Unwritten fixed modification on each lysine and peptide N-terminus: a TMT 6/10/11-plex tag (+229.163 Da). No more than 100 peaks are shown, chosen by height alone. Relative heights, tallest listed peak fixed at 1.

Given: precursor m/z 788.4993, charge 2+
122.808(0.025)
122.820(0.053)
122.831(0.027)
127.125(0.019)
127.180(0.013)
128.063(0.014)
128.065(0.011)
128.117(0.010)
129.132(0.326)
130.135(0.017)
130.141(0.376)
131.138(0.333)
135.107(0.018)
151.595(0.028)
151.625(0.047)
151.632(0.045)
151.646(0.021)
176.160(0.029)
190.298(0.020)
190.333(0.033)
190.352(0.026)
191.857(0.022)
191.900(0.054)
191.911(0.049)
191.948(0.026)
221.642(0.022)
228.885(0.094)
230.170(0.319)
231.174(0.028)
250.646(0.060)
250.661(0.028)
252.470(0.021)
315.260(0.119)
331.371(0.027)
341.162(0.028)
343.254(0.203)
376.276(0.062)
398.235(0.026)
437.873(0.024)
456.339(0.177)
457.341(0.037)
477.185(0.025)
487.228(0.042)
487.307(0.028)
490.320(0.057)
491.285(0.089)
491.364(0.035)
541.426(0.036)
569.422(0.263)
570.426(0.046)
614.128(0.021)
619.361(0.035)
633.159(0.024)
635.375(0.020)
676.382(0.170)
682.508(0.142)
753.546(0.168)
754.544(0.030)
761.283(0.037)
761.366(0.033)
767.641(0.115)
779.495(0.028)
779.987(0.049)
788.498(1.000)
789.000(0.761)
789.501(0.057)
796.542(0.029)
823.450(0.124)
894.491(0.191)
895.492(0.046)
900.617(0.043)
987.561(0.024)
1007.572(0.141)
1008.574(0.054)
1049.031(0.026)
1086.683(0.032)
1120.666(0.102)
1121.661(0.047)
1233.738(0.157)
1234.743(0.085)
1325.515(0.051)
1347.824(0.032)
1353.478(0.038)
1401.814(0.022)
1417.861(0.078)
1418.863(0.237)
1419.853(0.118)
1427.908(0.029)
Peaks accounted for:
| m/z | ion |
|---|---|
| 127.13 | reporter |
| 129.13 | reporter |
| 130.14 | reporter |
| 130.14 | reporter |
| 131.14 | reporter |
| 230.17 | intact tag |
| 231.17 | intact tag isotope |
| 315.26 | a1 |
| 343.25 | b1 |
| 376.28 | y1 |
| 456.34 | b2 |
| 457.34 | b2 isotope |
| 490.32 | y2 |
| 541.43 | a3 |
| 569.42 | b3 |
| 570.43 | b3 isotope |
| 619.36 | y3 |
| 676.38 | y4 |
| 682.51 | b4 |
| 753.55 | b5 |
| 754.54 | b5 isotope |
| 779.50 | precursor-H2O 2+ |
| 779.99 | precursor-NH3 2+ |
| 788.50 | precursor 2+ |
| 789.00 | precursor 2+ isotope |
| 789.50 | precursor 2+ 2nd isotope |
| 823.45 | y5 |
| 894.49 | y6 |
| 895.49 | y6 isotope |
| 900.62 | b6 |
| 1007.57 | y7 |
| 1008.57 | y7 isotope |
| 1086.68 | b8 |
| 1120.67 | y8 |
| 1121.66 | y8 isotope |
| 1233.74 | y9 |
| 1234.74 | y9 isotope |
Call: ILLLAFGENK [99%]
Modified residues: only the fixed ones
Molecular formula: C69[13C]8H128N14[15N]2O18
Bonds covered: 9 of 9
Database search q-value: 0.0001
Protein: Glucosamine-6-phosphate deaminase (nagB, A0AAQ2N107)
Position in protein: 185-194
Protein's organism: Lacticaseibacillus rhamnosus
Precursor neutral mass: 1574.984 Da
Order not shown by the fragments: none

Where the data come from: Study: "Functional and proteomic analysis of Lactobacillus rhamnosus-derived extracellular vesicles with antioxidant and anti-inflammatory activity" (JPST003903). Biological source: Lacticaseibacillus rhamnosus. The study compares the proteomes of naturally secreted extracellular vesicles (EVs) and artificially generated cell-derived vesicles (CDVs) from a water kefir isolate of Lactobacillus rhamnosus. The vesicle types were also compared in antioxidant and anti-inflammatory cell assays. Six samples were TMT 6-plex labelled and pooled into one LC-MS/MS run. Conditions of this sample: strain: BS-Pro-8 (KCTC 15876BP); material: bacterial vesicles (extracellular vesicles and cell-derived vesicles, pooled); method: TMT 6-plex, nano-LC C18, Orbitrap Exploris 480; tmt channels: extracellular vesicles and cell-derived vesicles. The protease used was trypsin. Fragment ions were generated by HCD.